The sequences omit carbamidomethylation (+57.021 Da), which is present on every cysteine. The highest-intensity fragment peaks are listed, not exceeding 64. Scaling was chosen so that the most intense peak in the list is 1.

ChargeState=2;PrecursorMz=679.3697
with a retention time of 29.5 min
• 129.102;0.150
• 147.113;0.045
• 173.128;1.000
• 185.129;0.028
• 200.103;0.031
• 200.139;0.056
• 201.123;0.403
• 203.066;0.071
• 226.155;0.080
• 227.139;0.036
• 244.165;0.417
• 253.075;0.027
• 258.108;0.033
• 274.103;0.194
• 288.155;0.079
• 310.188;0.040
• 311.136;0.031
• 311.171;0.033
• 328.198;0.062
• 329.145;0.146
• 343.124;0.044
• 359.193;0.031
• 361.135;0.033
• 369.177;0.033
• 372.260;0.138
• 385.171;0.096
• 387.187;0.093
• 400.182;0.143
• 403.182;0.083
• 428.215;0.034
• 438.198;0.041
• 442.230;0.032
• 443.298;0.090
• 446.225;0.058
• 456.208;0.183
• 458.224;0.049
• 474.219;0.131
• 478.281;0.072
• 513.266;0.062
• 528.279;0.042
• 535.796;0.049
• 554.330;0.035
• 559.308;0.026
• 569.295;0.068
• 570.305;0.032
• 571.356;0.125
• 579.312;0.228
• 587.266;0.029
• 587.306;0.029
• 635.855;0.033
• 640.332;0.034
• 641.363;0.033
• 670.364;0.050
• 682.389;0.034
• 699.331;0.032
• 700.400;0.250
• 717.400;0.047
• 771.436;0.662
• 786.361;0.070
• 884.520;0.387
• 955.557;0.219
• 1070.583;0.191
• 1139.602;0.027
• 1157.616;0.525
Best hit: SLSDALAEQAKPK
Estimated confidence: 0.99
Not ruled out: none close
Precursor mass error: -0.0 ppm | Matched intensity: 91% | Bond coverage: 12 of 12 | Neutral mass: 1356.725 Da | Residues the ladder does not order: none
Peak labels: y1-18 (129.102); y1 (147.113); a2 (173.128); int(AL) (185.129); int(QA) (200.103); int(AK) (200.139); b2 (201.123); int(SD) (203.066); y2-18 (226.155); y2-17 (227.139); y2 (244.165); int(EQ) (258.108); int(SDA) (274.103); b3 (288.155); int(AEQ-18) (311.136); int(QAK) (328.198); int(AEQ) (329.145); y3 (372.260); b4-18 (385.171); int(LSDA) (387.187); int(AEQA) (400.182); b4 (403.182); int(LAEQ) (442.230); y4 (443.298); a5 (446.225); b5-18 (456.208); b5 (474.219); y9^2 (478.281); y10^2 (535.796); y5-17 (554.330); a6 (559.308); b6-18 (569.295); y11-18^2 (570.305); y5 (571.356); y11^2 (579.312); b6 (587.306); y12^2 (635.855); b7-18 (640.332); precursor-18^2 (670.364); y6-18 (682.389); y6 (700.400); y7 (771.436); y8 (884.520); y9 (955.557); y10 (1070.583); y11-18 (1139.602); y11 (1157.616)

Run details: The sample was digested using trypsin. Acquisition instrument: Orbitrap Fusion.